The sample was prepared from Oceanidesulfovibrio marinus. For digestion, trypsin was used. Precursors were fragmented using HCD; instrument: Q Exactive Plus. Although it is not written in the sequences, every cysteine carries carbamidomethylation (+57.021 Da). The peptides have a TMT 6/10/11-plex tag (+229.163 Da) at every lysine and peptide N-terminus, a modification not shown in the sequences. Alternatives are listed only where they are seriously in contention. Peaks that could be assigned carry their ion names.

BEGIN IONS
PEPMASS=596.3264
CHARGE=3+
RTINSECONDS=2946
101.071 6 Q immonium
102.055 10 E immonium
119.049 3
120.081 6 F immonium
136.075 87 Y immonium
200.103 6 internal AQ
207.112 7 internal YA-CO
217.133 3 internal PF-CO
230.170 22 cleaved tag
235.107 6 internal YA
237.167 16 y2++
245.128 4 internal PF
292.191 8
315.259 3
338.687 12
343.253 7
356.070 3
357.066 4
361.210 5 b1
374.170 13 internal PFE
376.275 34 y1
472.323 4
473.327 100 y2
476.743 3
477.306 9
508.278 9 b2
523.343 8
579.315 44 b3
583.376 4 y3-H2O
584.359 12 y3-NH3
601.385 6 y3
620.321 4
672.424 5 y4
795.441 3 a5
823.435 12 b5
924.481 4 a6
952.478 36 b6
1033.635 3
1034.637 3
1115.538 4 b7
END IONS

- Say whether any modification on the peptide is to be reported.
  No, nothing to report.

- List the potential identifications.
  MFAPFEYAQPK (0.99)